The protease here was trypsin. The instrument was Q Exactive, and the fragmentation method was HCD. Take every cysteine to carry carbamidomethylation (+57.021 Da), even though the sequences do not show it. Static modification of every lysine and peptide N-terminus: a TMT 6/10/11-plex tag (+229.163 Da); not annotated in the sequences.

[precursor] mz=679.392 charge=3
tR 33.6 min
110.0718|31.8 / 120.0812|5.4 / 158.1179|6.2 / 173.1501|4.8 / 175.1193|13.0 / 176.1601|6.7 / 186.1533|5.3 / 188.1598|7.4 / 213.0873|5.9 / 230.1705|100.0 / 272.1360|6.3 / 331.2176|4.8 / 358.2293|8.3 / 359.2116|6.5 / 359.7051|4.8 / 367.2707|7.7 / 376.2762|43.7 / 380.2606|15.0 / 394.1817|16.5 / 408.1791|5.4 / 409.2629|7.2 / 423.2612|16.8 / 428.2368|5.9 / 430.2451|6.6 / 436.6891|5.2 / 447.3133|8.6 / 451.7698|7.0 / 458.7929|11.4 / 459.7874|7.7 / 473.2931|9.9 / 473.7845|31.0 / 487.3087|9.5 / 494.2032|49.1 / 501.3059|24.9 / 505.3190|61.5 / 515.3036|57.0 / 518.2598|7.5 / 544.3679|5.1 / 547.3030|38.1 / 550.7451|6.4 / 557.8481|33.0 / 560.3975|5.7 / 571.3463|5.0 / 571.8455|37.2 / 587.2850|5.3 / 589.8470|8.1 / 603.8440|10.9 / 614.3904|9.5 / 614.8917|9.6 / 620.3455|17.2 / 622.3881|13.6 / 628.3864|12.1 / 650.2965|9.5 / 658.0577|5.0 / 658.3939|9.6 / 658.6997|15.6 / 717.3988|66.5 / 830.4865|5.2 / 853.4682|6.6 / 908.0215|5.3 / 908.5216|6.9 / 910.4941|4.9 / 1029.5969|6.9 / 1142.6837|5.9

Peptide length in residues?
11 residues.

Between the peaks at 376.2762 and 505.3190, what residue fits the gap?
The gap equals 129.0428 and corresponds to glutamate (E), which has a residue mass of 129.0426.

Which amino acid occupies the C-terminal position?
K, lysine.

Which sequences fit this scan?
EKETM(+15.99)IIPDEK
Est. probability: 0.99

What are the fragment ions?
tag ion 230.17
a1 331.22
b1 359.21
y1 376.28
b3++ 423.26
b4++ 473.78
y2-H2O 487.31
y2 505.32
b5++ 547.30
b6++ 603.84
y3 620.35
precursor-CH4SO+++ 658.06
precursor-CH4SO+++ 13C 658.39
y4 717.40
y5 830.49
b5-CH4SO 1029.60
b6-CH4SO 1142.68

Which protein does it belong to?
Mimecan (Ogn, Q62000), residues 59 to 69.

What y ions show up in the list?
y1, y2, y3, y4 and y5.

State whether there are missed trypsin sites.
Yes; the enzyme missed 1, after K2.